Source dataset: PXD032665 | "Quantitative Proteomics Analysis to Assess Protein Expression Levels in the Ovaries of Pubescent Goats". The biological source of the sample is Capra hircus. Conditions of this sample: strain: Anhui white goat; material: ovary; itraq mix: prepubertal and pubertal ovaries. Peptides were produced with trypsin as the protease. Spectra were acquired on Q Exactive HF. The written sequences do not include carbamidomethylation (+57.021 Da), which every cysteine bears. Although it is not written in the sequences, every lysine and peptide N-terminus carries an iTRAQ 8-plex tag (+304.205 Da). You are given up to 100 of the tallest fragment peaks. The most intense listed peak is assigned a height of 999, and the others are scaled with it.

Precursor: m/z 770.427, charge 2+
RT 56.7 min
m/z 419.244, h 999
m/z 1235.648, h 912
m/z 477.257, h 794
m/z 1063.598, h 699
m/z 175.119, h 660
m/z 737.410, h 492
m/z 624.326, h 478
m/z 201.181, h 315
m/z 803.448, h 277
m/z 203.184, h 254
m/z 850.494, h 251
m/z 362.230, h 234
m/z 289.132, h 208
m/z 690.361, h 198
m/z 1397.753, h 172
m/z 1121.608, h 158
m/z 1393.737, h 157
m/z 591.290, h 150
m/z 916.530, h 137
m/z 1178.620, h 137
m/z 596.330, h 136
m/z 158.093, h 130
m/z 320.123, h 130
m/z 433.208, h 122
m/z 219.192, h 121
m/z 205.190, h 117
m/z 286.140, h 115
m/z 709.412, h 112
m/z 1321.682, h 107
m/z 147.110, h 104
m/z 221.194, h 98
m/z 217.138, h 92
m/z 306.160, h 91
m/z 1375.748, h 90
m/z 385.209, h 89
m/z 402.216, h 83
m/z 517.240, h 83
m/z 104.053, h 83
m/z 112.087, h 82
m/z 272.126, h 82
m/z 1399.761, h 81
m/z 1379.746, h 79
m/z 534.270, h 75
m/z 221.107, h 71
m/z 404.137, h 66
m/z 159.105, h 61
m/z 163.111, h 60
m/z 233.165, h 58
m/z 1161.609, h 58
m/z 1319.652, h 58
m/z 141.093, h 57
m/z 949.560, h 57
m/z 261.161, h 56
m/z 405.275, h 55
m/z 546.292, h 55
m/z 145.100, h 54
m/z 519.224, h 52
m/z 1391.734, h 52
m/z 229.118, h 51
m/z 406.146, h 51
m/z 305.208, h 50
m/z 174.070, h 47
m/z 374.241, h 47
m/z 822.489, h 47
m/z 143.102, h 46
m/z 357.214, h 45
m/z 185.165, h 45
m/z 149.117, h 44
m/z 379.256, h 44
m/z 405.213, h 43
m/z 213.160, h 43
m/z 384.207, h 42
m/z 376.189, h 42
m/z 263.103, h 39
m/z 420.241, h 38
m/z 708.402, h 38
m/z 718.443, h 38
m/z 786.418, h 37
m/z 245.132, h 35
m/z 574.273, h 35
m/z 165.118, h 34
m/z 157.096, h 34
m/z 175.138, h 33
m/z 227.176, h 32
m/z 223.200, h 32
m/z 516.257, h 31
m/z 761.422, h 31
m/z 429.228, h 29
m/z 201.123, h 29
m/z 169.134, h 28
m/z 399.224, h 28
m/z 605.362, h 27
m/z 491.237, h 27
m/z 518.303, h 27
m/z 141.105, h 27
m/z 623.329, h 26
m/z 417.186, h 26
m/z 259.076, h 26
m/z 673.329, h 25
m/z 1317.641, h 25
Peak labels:
175.119,y1
306.160,y2
419.244,y3
534.270,y4
591.290,y5
690.361,y6
803.448,y7
916.530,y8
1063.598,y9
1178.620,y10
362.230,b1
477.257,b2
624.326,b3
737.410,b4
850.494,b5
949.560,b6
1121.608,b8
158.093,y1-NH3
289.132,y2-NH3
402.216,y3-NH3
516.257,y4-H2O
517.240,y4-NH3
574.273,y5-NH3
673.329,y6-NH3
786.418,y7-NH3
1161.609,y10-NH3
596.330,a3
709.412,a4
761.422,parent-H2O(2+)
157.096,internal VG
185.165,internal LV-CO
201.123,internal DL-CO
213.160,internal LV
217.138,internal LM-CO
227.176,internal IL
229.118,internal DL
233.165,internal FI-CO
245.132,internal LM
261.161,internal FI
263.103,internal DF
272.126,internal VGD
286.140,internal GDL
374.241,internal FIL
385.209,internal LVGD
104.053,immonium M
112.087,immonium R-NH3
Peptide matches:
* GDFILVGDLMR - 99%
PTMs: only the fixed ones; Monoisotopic mass: 1538.8434 Da; Cleavages seen: 10 of 10; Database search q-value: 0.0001; Measured neutral mass: 1538.839 Da; Residues the ladder does not order: none